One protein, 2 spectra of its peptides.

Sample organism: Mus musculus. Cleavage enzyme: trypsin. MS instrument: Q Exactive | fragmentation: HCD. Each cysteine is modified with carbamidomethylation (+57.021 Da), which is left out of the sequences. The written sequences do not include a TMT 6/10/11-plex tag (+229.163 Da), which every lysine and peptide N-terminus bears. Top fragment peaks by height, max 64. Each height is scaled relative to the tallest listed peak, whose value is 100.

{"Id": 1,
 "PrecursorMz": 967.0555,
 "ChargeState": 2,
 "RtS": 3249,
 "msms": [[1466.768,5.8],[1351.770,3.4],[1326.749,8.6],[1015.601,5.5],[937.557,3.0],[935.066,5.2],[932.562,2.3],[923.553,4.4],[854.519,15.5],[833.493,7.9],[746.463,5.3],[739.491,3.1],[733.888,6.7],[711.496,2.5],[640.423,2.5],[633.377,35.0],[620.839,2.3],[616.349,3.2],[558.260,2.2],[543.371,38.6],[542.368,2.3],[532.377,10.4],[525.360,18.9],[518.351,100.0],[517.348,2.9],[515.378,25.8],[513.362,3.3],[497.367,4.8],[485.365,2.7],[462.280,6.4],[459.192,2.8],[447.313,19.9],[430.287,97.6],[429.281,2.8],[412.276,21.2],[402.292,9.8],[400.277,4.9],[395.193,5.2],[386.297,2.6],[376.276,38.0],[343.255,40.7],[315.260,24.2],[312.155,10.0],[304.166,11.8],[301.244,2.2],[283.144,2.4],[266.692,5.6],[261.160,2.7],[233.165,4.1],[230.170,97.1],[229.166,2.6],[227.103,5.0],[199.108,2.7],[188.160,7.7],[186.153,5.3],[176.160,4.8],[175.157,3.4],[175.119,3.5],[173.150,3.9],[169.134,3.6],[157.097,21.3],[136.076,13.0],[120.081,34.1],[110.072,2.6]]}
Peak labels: {"y1 +K": 376.276, "y2 +A": 447.313, "y3 +A": 518.351, "y4 +N(deam)": 633.377, "y5 +I": 746.463, "y6 +S": 833.493, "y7 +V": 932.562, "b1 +I": 343.255, "b2 +S": 430.287, "b3 +I": 543.371, "b4 +P": 640.423, "b5 +V": 739.491, "b6 +D": 854.519, "y4-NH3": 616.349, "y8-CH4SO": 1015.601, "y11-CH4SO": 1326.749, "b2-H2O": 412.276, "b3-H2O": 525.360, "b7-CH4SO": 937.557, "b11-CH4SO": 1351.770, "a1": 315.260, "a2": 402.292, "a3": 515.378, "a5": 711.496, "int PVD": 312.155, "int PVDM(ox)": 459.192, "int PVDM(ox)V": 558.260, "tag ion": 230.170}
First choice: ISIPVDM(ox)VSIN(deam)AAK
Confidence: high

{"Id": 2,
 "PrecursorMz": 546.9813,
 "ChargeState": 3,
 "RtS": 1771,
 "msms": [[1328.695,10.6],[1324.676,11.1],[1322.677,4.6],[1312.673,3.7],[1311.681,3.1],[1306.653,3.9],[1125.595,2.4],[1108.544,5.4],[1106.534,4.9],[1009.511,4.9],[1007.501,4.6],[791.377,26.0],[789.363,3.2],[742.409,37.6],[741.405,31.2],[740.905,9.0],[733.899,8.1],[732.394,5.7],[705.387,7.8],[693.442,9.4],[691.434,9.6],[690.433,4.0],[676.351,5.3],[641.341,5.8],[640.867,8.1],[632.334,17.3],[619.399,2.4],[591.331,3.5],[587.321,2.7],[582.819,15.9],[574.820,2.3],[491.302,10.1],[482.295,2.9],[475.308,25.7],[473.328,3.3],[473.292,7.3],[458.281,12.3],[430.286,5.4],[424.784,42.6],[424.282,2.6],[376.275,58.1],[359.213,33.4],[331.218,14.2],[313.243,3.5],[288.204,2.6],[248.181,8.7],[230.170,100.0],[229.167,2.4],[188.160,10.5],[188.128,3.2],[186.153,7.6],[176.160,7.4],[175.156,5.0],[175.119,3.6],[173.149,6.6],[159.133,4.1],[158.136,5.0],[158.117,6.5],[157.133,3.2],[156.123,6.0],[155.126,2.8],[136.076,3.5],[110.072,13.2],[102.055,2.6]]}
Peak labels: {"y1 +K": 376.275, "y2 +D": 491.302, "y3++ +K": 424.784, "y4++ +D": 482.295, "y5++ +W(diox)": 591.331, "y6++ +V": 640.867, "b1 +E": 359.213, "b2 +V": 458.281, "b3 +W(diox)": 676.351, "b4 +D": 791.377, "b5++ +K": 574.820, "b6++ +D": 632.334, "y2-H2O": 473.292, "y5-NH3++": 582.819, "a1": 331.218, "a2": 430.286, "immonium E": 102.055, "tag ion": 230.170}
First choice: EVW(diox)DKDK
Confidence: fairly high

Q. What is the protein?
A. Nebulin (Neb, A0A571BF58).